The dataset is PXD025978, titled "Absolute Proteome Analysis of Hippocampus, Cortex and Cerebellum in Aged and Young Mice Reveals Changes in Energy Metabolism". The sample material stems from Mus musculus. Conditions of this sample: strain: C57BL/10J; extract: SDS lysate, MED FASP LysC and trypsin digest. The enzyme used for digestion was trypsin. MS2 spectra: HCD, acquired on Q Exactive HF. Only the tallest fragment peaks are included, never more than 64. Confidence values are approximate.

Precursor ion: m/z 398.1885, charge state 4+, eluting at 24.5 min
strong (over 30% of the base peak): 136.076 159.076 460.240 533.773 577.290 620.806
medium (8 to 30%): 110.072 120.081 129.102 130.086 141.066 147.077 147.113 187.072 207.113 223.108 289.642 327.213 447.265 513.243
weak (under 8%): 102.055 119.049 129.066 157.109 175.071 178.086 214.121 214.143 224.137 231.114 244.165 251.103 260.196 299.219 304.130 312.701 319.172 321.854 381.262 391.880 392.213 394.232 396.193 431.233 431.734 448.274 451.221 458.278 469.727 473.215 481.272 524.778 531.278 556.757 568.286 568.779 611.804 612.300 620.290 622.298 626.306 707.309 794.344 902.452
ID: DAYSSFGSRGDSRGK
Confidence: near certain
Precursor mass error: +1.2 ppm
Bond coverage: 9 of 14
Taxon: Mus musculus
Neutral mass: 1588.725 Da
Order taken from the database: D1-A2, S8-R9, G10-D11, S12-G14
Assigned peaks:
y1: 147.113
y4: 447.265
y4²⁺: 224.137
y6³⁺: 207.113
y8²⁺: 431.734
y9²⁺: 460.240
y10²⁺: 533.773
y11²⁺: 577.290
y12²⁺: 620.806
b2: 187.072
y1-H2O: 129.102
y1-NH3: 130.086
y9-NH3: 902.452
y11-H2O²⁺: 568.286
y11-NH3²⁺: 568.779
y12-H2O²⁺: 611.804
y12-NH3²⁺: 612.300
a2: 159.076
internal SS-CO: 147.077
internal SS: 175.071
internal YS-CO: 223.108
internal YS: 251.103
immonium F: 120.081
immonium Y: 136.076